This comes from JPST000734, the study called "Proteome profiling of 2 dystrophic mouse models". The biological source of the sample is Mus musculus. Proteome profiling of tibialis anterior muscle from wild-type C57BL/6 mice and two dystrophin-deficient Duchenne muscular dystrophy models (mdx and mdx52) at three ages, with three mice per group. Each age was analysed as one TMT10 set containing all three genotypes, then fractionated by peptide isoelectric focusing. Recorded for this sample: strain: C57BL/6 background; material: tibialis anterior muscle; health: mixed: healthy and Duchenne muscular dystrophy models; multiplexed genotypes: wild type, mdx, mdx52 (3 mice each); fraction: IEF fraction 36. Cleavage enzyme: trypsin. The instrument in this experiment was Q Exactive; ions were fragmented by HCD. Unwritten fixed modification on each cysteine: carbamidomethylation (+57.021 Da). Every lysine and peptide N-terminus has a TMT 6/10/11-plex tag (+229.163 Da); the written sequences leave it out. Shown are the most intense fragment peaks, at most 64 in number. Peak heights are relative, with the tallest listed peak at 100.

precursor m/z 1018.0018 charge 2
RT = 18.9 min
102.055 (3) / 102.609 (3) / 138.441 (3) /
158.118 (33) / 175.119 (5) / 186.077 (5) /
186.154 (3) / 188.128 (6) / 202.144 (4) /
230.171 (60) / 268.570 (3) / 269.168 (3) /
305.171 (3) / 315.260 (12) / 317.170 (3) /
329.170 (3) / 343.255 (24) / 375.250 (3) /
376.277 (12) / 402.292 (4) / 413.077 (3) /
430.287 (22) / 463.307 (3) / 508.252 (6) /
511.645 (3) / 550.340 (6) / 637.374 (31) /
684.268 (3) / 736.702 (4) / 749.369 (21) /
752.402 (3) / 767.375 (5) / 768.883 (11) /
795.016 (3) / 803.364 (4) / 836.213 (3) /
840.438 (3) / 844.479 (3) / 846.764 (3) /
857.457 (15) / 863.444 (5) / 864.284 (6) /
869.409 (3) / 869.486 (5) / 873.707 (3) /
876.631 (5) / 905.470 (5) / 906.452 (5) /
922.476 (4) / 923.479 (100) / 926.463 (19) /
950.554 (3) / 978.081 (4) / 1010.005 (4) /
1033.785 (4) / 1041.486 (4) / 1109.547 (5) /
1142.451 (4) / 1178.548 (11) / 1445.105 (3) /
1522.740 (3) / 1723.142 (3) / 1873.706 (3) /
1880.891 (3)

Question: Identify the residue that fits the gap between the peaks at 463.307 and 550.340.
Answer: Measured gap 87.033 versus residue mass 87.032: a match to serine (S).

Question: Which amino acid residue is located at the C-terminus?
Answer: Residue: lysine (K).

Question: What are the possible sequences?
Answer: LSPSQDHDSSDSSSK (very high, 99%)

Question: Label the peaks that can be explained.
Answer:
230.17 → cleaved tag
315.26 → a1
343.26 → b1
376.28 → y1
402.29 → a2
430.29 → b2
463.31 → y2
550.34 → y3
637.37 → y4
752.40 → y5
803.36 → y13(2+)
840.44 → b6-NH3
857.46 → b6
926.46 → y7
1041.49 → y8
1109.55 → b8
1178.55 → y9

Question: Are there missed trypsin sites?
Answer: None present.

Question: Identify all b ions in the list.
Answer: b1, b2, b6 and b8.

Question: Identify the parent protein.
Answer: Striated muscle-specific serine/threonine-protein kinase (Speg, Q62407), residues 857 to 871.